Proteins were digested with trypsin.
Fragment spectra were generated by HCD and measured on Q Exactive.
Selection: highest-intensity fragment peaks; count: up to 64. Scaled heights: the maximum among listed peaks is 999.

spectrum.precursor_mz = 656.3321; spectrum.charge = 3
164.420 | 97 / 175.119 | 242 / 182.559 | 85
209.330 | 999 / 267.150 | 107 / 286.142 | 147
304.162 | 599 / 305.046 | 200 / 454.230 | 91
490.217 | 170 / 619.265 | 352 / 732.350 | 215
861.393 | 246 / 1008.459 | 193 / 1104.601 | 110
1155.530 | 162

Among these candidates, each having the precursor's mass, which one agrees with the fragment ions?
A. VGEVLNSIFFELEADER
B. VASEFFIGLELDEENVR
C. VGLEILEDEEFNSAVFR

Candidate A: VGEVLNSIFFELEADER. Looking at matched b and y ions, we get 8 for A, 1 for B and 1 for C.

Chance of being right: 99%
Peak annotations:
y(1) 175.12
b(3) 286.14
y(2) 304.16
y(5) 619.27
y(6) 732.35
y(7) 861.39
y(8) 1008.46
y(9) 1155.53